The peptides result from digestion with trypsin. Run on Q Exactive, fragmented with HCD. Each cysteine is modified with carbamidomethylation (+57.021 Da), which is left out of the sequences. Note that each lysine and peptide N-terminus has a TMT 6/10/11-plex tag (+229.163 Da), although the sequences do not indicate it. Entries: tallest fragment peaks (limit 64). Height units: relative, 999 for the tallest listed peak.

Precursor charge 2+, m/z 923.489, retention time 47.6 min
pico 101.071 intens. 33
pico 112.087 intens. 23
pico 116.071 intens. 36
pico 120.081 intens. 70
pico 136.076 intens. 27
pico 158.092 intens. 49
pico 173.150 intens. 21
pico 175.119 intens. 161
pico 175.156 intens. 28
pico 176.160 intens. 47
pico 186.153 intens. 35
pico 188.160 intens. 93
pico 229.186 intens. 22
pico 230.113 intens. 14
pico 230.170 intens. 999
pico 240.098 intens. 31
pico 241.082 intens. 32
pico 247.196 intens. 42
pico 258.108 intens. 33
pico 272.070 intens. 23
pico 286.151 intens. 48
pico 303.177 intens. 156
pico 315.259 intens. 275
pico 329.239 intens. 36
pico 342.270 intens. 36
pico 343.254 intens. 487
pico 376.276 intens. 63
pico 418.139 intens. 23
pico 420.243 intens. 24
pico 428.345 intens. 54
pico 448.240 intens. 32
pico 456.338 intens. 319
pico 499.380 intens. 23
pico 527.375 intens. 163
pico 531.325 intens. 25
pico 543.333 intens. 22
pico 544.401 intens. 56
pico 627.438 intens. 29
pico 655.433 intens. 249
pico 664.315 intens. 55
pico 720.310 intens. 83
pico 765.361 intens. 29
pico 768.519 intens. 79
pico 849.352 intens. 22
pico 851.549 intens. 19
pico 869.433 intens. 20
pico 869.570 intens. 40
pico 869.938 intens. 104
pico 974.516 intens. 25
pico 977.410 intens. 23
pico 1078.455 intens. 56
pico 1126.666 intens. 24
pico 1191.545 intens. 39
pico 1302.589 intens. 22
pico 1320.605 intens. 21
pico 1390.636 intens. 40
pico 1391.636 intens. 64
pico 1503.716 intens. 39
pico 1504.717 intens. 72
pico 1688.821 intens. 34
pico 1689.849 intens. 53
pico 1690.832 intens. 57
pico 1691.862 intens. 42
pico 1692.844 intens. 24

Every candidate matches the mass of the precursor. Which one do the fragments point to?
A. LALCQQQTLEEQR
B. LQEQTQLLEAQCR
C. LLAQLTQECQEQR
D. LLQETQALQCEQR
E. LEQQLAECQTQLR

C (LLAQLTQECQEQR). Ion matches (b and y): 5 for A, 3 for B, 16 for C, 8 for D and 3 for E.

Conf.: confident
Annotation: 101.071 = Q immonium; 112.087 = R-NH3 immonium; 158.092 = y1-NH3; 175.119 = y1; 230.113 = int(TQ); 230.170 = cleaved tag; 240.098 = int(QE-H2O); 258.108 = int(QE); 286.151 = y2-NH3; 303.177 = y2; 315.259 = a1; 343.254 = b1; 418.139 = int(QEC); 428.345 = a2; 456.338 = b2; 499.380 = a3; 527.375 = b3; 627.438 = a4; 655.433 = b4; 720.310 = y5; 768.519 = b5; 849.352 = y6; 851.549 = b6-H2O; 869.570 = b6; 977.410 = y7; 1078.455 = y8; 1126.666 = b8; 1191.545 = y9; 1390.636 = y11; 1391.636 = y11 iso1; 1503.716 = y12